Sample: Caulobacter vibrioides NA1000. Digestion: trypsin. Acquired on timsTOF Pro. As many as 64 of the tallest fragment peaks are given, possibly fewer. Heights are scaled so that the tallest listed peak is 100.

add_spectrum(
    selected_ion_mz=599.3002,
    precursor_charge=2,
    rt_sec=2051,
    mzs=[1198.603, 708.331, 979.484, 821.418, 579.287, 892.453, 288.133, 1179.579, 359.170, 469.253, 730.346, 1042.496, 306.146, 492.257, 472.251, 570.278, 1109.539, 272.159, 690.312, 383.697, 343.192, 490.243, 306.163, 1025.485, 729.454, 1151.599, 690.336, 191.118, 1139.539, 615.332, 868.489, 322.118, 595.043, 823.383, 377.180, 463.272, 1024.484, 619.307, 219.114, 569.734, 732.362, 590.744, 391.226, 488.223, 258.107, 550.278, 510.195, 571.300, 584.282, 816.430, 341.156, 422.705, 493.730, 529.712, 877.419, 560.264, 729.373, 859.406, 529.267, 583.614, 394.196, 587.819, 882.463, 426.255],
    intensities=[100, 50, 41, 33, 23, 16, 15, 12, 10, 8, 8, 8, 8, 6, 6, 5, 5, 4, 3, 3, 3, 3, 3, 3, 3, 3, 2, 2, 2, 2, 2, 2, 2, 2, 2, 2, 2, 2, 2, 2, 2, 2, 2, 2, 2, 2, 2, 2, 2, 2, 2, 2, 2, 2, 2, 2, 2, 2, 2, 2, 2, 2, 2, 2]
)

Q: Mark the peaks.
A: a2 at 191.12; b2 at 219.11; internal SAI at 272.16; b3-H2O at 288.13; b3 at 306.15; y2 at 306.16; b4-H2O at 359.17; b4 at 377.18; b5-H2O at 472.25; y9(2+) at 490.24; y4 at 492.26; y5 at 579.29; b6 at 619.31; y6-H2O at 690.31; y6 at 708.33; y7 at 821.42; b9 at 892.45; y9 at 979.48; y10-NH3 at 1109.54

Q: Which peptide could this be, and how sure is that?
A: {"AFSAIESVSMR": 0.99}
Probably co-isolated: RPTPYDFFR, 2+, precursor 599.80. Ions: y3 at 469.25; y4 at 584.28; b6 at 730.35; b7 at 877.42; b8 at 1024.48; y8 at 1042.50